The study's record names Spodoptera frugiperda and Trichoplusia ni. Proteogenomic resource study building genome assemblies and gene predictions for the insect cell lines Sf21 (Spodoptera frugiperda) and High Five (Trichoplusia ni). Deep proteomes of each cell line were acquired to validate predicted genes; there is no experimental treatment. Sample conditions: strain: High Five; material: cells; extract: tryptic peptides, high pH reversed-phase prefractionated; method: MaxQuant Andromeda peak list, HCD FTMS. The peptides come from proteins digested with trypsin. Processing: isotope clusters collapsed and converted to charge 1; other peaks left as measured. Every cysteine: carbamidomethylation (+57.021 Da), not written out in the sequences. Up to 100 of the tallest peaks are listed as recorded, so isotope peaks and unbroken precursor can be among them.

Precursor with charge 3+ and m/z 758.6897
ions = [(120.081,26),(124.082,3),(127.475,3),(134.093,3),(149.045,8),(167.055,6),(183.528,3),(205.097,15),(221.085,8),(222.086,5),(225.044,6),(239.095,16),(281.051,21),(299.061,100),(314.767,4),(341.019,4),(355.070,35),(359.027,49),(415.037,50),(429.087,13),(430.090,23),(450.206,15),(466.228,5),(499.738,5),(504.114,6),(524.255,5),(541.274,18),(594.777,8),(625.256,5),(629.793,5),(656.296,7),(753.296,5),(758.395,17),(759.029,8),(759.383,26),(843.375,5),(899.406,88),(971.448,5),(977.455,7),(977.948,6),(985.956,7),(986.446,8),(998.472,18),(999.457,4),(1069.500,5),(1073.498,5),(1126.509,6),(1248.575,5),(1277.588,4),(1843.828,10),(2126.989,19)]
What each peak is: 541.274 -> y4+ | 656.296 -> y5+ | 899.406 -> y7+ | 450.206 -> y7++ | 998.472 -> y8+ | 499.738 -> y8++ | 1069.500 -> y9+ | 985.956 -> y17++ | 2126.989 -> y19+ | 205.097 -> b2+ | 524.255 -> b9++ | 977.455 -> y17-NH3++ | 594.777 -> b11-NH3++ | 629.793 -> b12-H2O++ | 120.081 -> imm. F | 977.948 -> y17-NH3++ isotope
Possible peptides:
- FGVQTDRQDASAVGWDHQEK [0.90]
Modified residues: none; Chemical formula: C97H144N30O34; Intensity explained: 34%; Bonds covered: 9 of 19; From protein: Src substrate cortactin isoform X1 (LOC113499222, A0A7E5W471); Position in protein: 230-249; Protein's organism: Trichoplusia ni; Stretches of unproven order: Q4-D9, A10-S11, G14-W15, H17-K20